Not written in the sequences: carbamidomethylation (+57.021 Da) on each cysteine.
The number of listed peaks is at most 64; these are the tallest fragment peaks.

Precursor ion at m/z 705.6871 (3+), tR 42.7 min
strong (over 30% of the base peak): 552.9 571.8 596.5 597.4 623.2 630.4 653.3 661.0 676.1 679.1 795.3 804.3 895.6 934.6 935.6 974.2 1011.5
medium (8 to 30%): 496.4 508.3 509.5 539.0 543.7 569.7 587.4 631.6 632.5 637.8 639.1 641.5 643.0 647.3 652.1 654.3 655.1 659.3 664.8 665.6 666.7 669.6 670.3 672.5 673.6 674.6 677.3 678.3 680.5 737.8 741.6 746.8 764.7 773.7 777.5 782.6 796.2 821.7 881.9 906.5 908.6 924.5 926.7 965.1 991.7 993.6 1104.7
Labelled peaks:
* 508.3 = y4
* 623.2 = y5 +D
* 795.3 = y7 +TA
* 924.5 = y8 +E
* 1011.5 = y9 +S
* 974.2 = y19²⁺
* 934.6 = b10
* 991.7 = b11 +G
* 496.4 = b11²⁺
* 1104.7 = b12 +L
* 552.9 = b12²⁺
* 596.5 = b13²⁺ +S
* 661.0 = b14²⁺ +E
* 935.6 = b19²⁺
* 804.3 = y16²⁺ or b17²⁺
* 796.2 = y7 13C
ID: APAIRPGGTLGLSETADM[Oxidation]DAR, probability 99%
Mods: oxidation on M18
Molecular formula: C87H147N27O32S
Explained intensity: 37%
Bond coverage: 9 of 20
Organism: Rattus norvegicus
Order not shown by the fragments: A1-P2, A3-L10, T15-A16, M18-D19, A20-R21

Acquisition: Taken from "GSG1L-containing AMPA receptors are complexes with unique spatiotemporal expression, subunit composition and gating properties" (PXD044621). Material from Rattus norvegicus was analysed. Recorded for this sample: material: brain membranes; extract: affinity purified protein complexes, in-gel tryptic digest. The proteins underwent trypsin digestion. Instrument: LTQ Orbitrap Elite. The fragment scans are low resolution (about ±0.5 m/z).